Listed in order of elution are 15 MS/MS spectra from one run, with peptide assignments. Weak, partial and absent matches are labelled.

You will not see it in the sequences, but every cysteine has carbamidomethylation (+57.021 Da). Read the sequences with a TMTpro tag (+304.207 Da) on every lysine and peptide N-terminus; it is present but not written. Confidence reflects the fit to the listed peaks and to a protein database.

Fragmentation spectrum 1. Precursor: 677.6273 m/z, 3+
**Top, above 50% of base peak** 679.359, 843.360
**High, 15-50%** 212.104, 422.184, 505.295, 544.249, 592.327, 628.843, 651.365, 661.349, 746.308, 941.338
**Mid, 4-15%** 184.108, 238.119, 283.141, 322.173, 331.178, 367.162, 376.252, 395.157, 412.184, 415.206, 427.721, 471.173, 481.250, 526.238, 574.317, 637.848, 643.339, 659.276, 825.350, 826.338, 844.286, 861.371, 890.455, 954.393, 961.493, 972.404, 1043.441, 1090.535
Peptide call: AESSPNAEPSDEGNS[+79.9663]R
Posterior probability: 0.99
Lower-ranked matches: none found
Precursor mass error: +2.5 ppm
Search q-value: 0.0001
Source protein: SPARC-like protein 1 (Sparcl1, P70663)
Neutral mass: 2029.860 Da
Order not shown by the fragments: P5-N6, S10-R16
Fragment assignments: 843.360 y8-H3PO4+, 679.359 b4+, 212.104 PN internal, 661.349 b4-H2O+, 746.308 y7-H3PO4+, 941.338 y8+, 592.327 b3+, 544.249 y5-H3PO4+, 422.184 y8-H3PO4++, 505.295 b2+, 651.365 a4+, 415.206 y4-H3PO4+, 890.455 b6+, 376.252 b1+, 659.276 y6-H3PO4+, 574.317 b3-H2O+, 283.141 PNA internal, 1090.535 b8+, 961.493 b7+, 972.404 y9-H3PO4+, 1043.441 y10-H3PO4+, 844.286 y7+, 184.108 PN-CO internal, 412.184 PNAE internal, 471.173 y8++

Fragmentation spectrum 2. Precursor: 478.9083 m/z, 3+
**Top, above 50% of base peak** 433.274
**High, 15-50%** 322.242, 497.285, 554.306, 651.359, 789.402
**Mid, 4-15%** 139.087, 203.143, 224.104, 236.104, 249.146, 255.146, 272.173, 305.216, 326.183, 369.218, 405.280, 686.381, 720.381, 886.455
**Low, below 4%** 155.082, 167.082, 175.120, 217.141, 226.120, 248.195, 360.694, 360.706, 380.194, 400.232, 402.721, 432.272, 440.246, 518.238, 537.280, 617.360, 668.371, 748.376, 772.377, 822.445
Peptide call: QPSS[+79.9663]PGPQPR
Posterior probability: 0.99
Lower-ranked matches: none found
Precursor mass error: +2.9 ppm
Source protein: Alpha-1-syntrophin (Snta1, Q61234)
Neutral mass: 1433.703 Da
Order not shown by the fragments: P2-S3
Fragment assignments: 433.274 b1+, 554.306 y5+, 497.285 y4+, 651.359 y6+, 405.280 a1+, 272.173 y2+, 305.216 tag ion, 249.146 y4++, 686.381 b4-H3PO4+, 326.183 y6++, 255.146 y2-NH3+, 720.381 y7-H3PO4+, 226.120 PQ internal, 360.694 y7-H3PO4++, 400.232 y3+, 175.120 y1+, 537.280 y5-NH3+, 155.082 PG internal, 617.360 b3+, 380.194 PGPQ internal

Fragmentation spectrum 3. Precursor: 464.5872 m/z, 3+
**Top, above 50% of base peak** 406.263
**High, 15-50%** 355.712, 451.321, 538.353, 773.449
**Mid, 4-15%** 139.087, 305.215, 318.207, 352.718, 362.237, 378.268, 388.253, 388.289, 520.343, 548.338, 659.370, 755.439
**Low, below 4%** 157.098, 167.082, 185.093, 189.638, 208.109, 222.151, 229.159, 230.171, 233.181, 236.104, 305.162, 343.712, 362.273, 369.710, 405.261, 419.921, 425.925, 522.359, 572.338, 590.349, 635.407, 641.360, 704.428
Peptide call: TPSS[+79.9663]PSK
Posterior probability: 0.99
Lower-ranked matches: none found
Precursor mass error: +3.1 ppm
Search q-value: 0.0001
Source protein: Transforming acidic coiled-coil-containing protein 2 (Tacc2, Q9JJG0)
Neutral mass: 1390.740 Da
Order not shown by the fragments: P2-S3
Fragment assignments: 406.263 b1+, 538.353 y2+, 451.321 y1+, 305.215 tag ion, 378.268 a1+, 352.718 y4-H3PO4++, 659.370 b4-H3PO4+, 318.207 y3++, 520.343 y2-H2O+, 635.407 y3+, 572.338 b3-H2O+, 704.428 y4-H3PO4+, 185.093 PS internal, 590.349 b3+, 157.098 PS-CO internal, 167.082 PS-H2O internal

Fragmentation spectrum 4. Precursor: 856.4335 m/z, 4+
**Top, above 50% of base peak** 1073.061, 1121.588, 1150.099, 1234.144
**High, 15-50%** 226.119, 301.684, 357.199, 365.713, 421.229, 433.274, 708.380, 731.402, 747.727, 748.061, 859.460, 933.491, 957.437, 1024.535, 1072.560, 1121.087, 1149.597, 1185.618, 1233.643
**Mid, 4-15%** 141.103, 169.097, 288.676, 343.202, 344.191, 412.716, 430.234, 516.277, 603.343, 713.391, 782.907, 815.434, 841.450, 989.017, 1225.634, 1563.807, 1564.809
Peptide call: QTS[+79.9663]QQPAGPPAQQRPPPQGGPPQPGPGPQR
Posterior probability: 0.70
Lower-ranked matches: QT[+79.9663]SQQPAGPPAQQRPPPQGGPPQPGPGPQR (prob. 0.20)
Same sequence; the site is what is uncertain.
Source protein: Synapsin-1 (Syn1, O88935)
Neutral mass: 3421.705 Da
Fragment assignments, assuming the first: 433.274 b1+, 708.380 y7+, 859.460 b5-H3PO4+, 1072.560 y21++, 731.402 b4-H3PO4+, 957.437 b5+, 1233.643 y25++, 1121.087 y22++, 1149.597 y23++, 226.119 PAG internal, 747.727 y22+++, 933.491 y9+, 1564.809 y16+ isotope, 1563.807 y16+, 603.343 b3-H3PO4+

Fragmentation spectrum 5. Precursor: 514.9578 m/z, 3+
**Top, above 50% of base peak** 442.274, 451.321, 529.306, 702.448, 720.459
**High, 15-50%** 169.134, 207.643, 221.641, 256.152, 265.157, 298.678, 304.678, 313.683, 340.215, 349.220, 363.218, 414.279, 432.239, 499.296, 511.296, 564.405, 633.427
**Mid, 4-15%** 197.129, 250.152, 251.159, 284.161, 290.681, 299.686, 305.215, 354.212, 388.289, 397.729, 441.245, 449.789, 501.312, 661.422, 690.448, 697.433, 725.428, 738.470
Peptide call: HSPVSS[+79.9663]LK
Posterior probability: 0.60
Lower-ranked matches: HSPVS[+79.9663]SLK (prob. 0.40)
Same sequence; the site is what is uncertain.
Source protein: Ankyrin-2 (Ank2, Q8C8R3)
Neutral mass: 1541.852 Da
Fragment assignments, assuming the first: 529.306 b2+, 451.321 y1+, 720.459 y4-H3PO4+, 442.274 b1+, 313.683 b3++, 511.296 b2-H2O+, 265.157 b2++, 169.134 PV-CO internal, 363.218 b4++, 633.427 y3-H3PO4+, 221.641 b1++, 256.152 b2-H2O++, 564.405 y2+, 304.678 b3-H2O++, 414.279 a1+, 501.312 a2+, 725.428 b4+, 305.215 tag ion, 197.129 PV internal, 441.245 b6-H3PO4++, 284.161 SPV internal, 397.729 b5-H2O++, 697.433 a4+, 354.212 b4-H2O++

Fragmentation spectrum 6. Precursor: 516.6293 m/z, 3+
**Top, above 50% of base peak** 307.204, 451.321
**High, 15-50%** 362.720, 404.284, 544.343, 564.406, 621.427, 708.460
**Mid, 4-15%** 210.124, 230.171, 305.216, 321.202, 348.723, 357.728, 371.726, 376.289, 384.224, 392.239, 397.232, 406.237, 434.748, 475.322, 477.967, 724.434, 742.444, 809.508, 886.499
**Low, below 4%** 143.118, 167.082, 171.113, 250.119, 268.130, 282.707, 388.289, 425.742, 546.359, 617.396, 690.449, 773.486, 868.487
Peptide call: VAS[+79.9663]PTSGLK
Posterior probability: 0.99
Lower-ranked matches: none found
Precursor mass error: +2.8 ppm
Source protein: Insulin receptor substrate 2 (Irs2, P81122)
Neutral mass: 1546.866 Da
Order not shown by the fragments: S3-P4
Fragment assignments: 451.321 y1+, 404.284 b1+, 621.427 y3+, 544.343 b3-H3PO4+, 708.460 y4+, 564.406 y2+, 475.322 b2+, 376.289 a1+, 305.216 tag ion, 886.499 b7-H3PO4+, 809.508 y5+, 742.444 b5-H3PO4+, 143.118 GL-CO internal, 690.449 y4-H2O+, 282.707 y2++, 171.113 GL internal

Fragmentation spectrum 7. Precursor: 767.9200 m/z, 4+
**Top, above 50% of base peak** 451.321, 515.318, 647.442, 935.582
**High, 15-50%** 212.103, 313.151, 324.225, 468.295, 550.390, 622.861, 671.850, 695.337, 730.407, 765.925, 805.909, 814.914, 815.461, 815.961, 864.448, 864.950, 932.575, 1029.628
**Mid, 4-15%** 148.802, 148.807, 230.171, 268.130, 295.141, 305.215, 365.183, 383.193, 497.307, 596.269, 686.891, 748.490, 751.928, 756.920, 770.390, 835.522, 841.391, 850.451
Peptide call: EKS[+79.9663]PPDQSAVPNTPPSTPVK
Posterior probability: 0.99
Lower-ranked matches: none found
Precursor mass error: +3.1 ppm
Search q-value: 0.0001
Source protein: Alpha-adducin (Add1, Q9QYC0)
Neutral mass: 3067.651 Da
Order not shown by the fragments: E1-D6, Q7-A9, N12-T13
Fragment assignments: 647.442 y3+, 515.318 y7++, 451.321 y1+, 935.582 b3-H3PO4+, 864.950 b10++ isotope, 765.925 b9-H3PO4++, 815.961 b10-H3PO4++ isotope, 864.448 b10++, 815.461 b10-H3PO4++, 932.575 y6+, 805.909 b9-H2O++, 814.914 b9++, 212.103 PN internal, 313.151 PNT internal, 468.295 b3-H3PO4++, 1029.628 y7+, 550.390 y2+, 730.407 b8-H3PO4++, 324.225 y3++, 671.850 b6++, 622.861 y9++, 770.390 b8-H2O++, 748.490 y4+, 295.141 PNT-H2O internal, 383.193 TPPS internal, 835.522 y5+, 686.891 b7-H3PO4++, 596.269 PPDQSA internal, 305.215 tag ion

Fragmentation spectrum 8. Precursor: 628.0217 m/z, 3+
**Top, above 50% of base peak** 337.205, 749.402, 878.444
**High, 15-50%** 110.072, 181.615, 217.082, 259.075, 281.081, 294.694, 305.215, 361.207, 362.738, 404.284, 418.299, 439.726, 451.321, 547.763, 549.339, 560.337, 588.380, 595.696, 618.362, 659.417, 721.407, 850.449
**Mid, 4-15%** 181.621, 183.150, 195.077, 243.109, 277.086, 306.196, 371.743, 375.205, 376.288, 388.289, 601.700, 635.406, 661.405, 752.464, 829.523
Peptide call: VSS[+79.9663]PIANGLAHK
Posterior probability: 0.80
Lower-ranked matches: VS[+79.9663]SPIANGLAHK (prob. 0.15)
Same sequence; the site is what is uncertain.
Source protein: Rho guanine nucleotide exchange factor 26 (Arhgef26, D3YYY8)
Neutral mass: 1881.043 Da
Fragment assignments, assuming the first: 451.321 y1+, 294.694 y2++, 588.380 y2+, 659.417 y3+, 560.337 b3-H3PO4+, 404.284 b1+, 305.215 tag ion, 110.072 immonium H, 850.449 b5-H2O+, 376.288 a1+, 829.523 y5+, 243.109 ANG internal

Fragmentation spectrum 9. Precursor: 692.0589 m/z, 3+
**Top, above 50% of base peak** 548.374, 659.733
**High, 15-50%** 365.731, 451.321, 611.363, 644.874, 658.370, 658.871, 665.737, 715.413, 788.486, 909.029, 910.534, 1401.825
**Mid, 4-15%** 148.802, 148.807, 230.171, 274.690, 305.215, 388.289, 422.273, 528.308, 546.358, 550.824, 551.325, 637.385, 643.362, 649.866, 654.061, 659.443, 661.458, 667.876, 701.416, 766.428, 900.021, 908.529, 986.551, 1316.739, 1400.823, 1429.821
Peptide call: S[+79.9663]RLSLQESQLPK
Posterior probability: 0.70
Lower-ranked matches: SRLS[+79.9663]LQESQLPK (prob. 0.25)
Same sequence; the site is what is uncertain.
Source protein: Pleckstrin homology domain-containing family A member 1 (Plekha1, Q8BUL6)
Neutral mass: 2073.155 Da
Fragment assignments, assuming the first: 548.374 y2+, 451.321 y1+, 658.871 y9-NH3++, 715.413 y10-NH3++, 658.370 b9-H3PO4++, 365.731 b4-H3PO4++, 1429.821 y10-NH3+, 305.215 tag ion, 661.458 y3+, 274.690 y2++, 551.325 b7-H3PO4++ isotope, 422.273 b5-H3PO4++, 550.824 b7-H3PO4++, 1316.739 y9-NH3+

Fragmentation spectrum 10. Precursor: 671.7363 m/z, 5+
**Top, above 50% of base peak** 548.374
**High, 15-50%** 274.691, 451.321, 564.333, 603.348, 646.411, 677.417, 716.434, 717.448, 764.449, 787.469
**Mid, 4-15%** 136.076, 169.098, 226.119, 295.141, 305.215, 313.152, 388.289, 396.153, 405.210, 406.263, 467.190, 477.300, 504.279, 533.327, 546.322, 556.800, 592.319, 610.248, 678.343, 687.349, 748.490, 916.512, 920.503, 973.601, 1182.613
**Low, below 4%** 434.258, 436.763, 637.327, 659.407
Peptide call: TASISSS[+79.9663]PSEGTPAVGSYGCTPQSLPK
Posterior probability: 0.45
Lower-ranked matches: TASISS[+79.9663]SPSEGTPAVGSYGCTPQSLPK (prob. 0.25); TASISSSPSEGT[+79.9663]PAVGSYGCTPQSLPK (prob. 0.05); TASISSSPSEGTPAVGSYGCT[+79.9663]PQSLPK (prob. 0.05)
Same sequence; the site is what is uncertain.
Neutral mass: 3353.645 Da
Fragment assignments, assuming the first: 548.374 y2+, 764.449 b5+, 451.321 y1+, 564.333 b3+, 677.417 b4+, 274.691 y2++, 295.141 PQS-H2O internal, 920.503 b7-H3PO4+, 136.076 immonium Y, 226.119 PQ internal, 169.098 PA internal, 546.322 b3-H2O+, 313.152 PQS internal, 748.490 y4+, 305.215 tag ion, 406.263 b1+, 477.300 b2+, 973.601 y6+, 659.407 b4-H2O+

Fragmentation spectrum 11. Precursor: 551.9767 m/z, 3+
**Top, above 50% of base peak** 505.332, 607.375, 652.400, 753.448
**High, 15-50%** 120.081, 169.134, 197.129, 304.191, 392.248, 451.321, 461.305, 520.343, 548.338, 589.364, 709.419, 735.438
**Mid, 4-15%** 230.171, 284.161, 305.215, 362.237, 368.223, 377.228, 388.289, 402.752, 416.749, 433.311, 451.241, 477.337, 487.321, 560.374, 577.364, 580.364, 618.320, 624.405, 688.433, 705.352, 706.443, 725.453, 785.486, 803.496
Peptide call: SIFTPVSS[+79.9663]K
Posterior probability: 0.99
Lower-ranked matches: none found
Precursor mass error: +2.8 ppm
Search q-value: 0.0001
Source protein: Adhesion G protein-coupled receptor B3 (Adgrb3, Q80ZF8)
Neutral mass: 1652.908 Da
Order not shown by the fragments: P5-V6
Fragment assignments: 607.375 y3-H3PO4+, 652.400 b3+, 753.448 b4+, 505.332 b2+, 735.438 b4-H2O+, 169.134 PV-CO internal, 451.321 y1+, 392.248 b1+, 120.081 immonium F, 520.343 y2-H3PO4+, 304.191 y3-H3PO4++, 197.129 PV internal, 451.241 y5++, 305.215 tag ion, 624.405 a3+, 725.453 a4+, 477.337 a2+, 705.352 y3+, 487.321 b2-H2O+, 706.443 y4-H3PO4+, 803.496 y5-H3PO4+, 618.320 y2+, 433.311 y1-H2O+, 284.161 PVS internal

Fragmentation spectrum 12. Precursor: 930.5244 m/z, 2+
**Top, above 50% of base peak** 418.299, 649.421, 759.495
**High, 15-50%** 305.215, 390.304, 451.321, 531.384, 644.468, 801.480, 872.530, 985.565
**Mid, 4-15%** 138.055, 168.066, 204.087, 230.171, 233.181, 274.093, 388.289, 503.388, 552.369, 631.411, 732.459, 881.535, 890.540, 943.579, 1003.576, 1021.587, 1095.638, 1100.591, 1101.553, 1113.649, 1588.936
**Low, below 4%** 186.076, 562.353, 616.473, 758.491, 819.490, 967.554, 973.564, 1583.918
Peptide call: LLLDPSST[+79.9663]PTK
Posterior probability: 0.90
Lower-ranked matches: LLLDPSS[+79.9663]TPTK (prob. 0.10)
Same sequence; the site is what is uncertain.
Precursor mass error: +2.2 ppm
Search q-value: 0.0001
Source protein: Ragulator complex protein LAMTOR1 (Lamtor1, Q9CQ22)
Neutral mass: 1859.034 Da
Order not shown by the fragments: P5-S6, S7-T8
Fragment assignments, assuming the first: 759.495 b4+, 649.421 y3+, 418.299 b1+, 531.384 b2+, 451.321 y1+, 644.468 b3+, 305.215 tag ion, 390.304 a1+, 1113.649 b8-H3PO4+, 1003.576 y7-H3PO4+, 732.459 y4-H3PO4+, 943.579 b6+, 1101.553 y7+, 631.411 y3-H2O+, 552.369 y2+, 881.535 p-H3PO4++, 503.388 a2+, 616.473 a3+, 819.490 y5-H3PO4+

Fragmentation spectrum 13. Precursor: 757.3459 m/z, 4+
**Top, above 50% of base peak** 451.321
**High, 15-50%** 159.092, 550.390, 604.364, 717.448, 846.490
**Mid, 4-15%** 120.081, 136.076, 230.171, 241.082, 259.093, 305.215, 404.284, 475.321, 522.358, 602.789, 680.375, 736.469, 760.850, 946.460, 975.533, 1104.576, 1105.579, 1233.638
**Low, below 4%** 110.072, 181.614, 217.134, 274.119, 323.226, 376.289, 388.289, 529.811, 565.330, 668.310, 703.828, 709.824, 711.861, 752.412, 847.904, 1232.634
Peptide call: VAELEEEQSQGSSS[+79.9663]YS[+79.9663]DWVK
Posterior probability: 0.10
Lower-ranked matches: VAELEEEQS[+79.9663]QGSSSYS[+79.9663]DWVK (prob. 0.10); VAELEEEQSQGSS[+79.9663]SYS[+79.9663]DWVK (prob. 0.10); VAELEEEQS[+79.9663]QGSSS[+79.9663]YSDWVK (prob. 0.10)
Same sequence; the site is what is uncertain.
Neutral mass: 3025.354 Da
Fragment assignments, assuming the first: 451.321 y1+, 159.092 immonium W, 550.390 y2+, 604.364 b3+, 717.448 b4+, 846.490 b5+, 136.076 immonium Y, 975.533 b6+, 404.284 b1+, 1105.579 b7+ isotope, 1104.576 b7+, 475.321 b2+, 305.215 tag ion, 736.469 y3+, 1233.638 b8+ isotope, 241.082 EE-H2O internal, 259.093 EE internal, 1232.634 b8+, 376.289 a1+

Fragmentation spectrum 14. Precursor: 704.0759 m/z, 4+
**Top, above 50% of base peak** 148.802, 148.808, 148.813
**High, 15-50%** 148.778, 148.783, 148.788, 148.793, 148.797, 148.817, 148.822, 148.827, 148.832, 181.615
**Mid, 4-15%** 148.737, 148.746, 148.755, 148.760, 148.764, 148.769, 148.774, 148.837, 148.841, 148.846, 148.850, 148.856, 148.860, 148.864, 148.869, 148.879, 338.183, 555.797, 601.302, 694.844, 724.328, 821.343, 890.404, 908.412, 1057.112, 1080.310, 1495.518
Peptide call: VLGHSDQCWMPPLPS[+79.9663]PSSDYR
Posterior probability: 0.55
Lower-ranked matches: VLGHS[+79.9663]DQCWMPPLPSPSSDYR (prob. 0.05)
Same sequence; the site is what is uncertain.
Neutral mass: 2812.274 Da
Fragment assignments, assuming the first: 338.183 y2+, 724.328 y6+, 890.404 y8-H3PO4+, 601.302 b8++

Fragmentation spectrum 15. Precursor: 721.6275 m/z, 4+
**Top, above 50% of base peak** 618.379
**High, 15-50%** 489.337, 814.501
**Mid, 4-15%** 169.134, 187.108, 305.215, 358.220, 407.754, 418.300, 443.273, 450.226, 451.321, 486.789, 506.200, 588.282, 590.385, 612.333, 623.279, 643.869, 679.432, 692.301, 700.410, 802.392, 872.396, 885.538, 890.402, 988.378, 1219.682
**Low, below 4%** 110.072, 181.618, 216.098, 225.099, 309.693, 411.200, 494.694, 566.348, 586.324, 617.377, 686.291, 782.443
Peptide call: LAEPVASSQVLIVAAAAPTS[+79.9663]PDHSPA
Posterior probability: 0.90
Lower-ranked matches: none found
Precursor mass error: +2.0 ppm
Source protein: Voltage-dependent calcium channel beta subunit-associated regulatory protein (Cbarp, Q66L44)
Neutral mass: 2882.481 Da
Order not shown by the fragments: P4-V5, S7-A17, P18-S20, P21-D22, H23-S24, P25-A26
Fragment assignments: 618.379 b3+, 489.337 b2+, 814.501 b5+, 418.300 b1+, 885.538 b6+, 988.378 y9+, 187.108 y2+, 692.301 y7-H3PO4+, 890.402 y9-H3PO4+, 623.279 y6+, 590.385 a3+, 305.215 tag ion, 411.200 y4+, 225.099 HS internal, 494.694 y9++, 216.098 SQ internal, 110.072 immonium H

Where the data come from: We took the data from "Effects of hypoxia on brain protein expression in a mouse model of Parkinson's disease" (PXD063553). Taxonomy: Mus musculus. Substantia nigra lysed in urea/SDS EPPS buffer, reduced, alkylated, SP3 cleanup, Lys-C/trypsin digestion, TMTpro labelling and pooling; Fe-NTA phosphopeptide enrichment, flow-through for total proteome with basic reversed-phase fractionation; Orbitrap Fusion Lumos/Eclipse LC-MS/MS. Experimental condition: strain: C57BL/6J; material: substantia nigra; extract: phosphopeptide enrichment (Fe-NTA); method: TMTpro multiplex, Orbitrap LC-MS/MS; mixed conditions: alpha-synuclein monomer or preformed fibril injection, normoxia (21% oxygen) or hypoxia (11% oxygen). Proteolysis was carried out with trypsin. Which fragmentation method? HCD.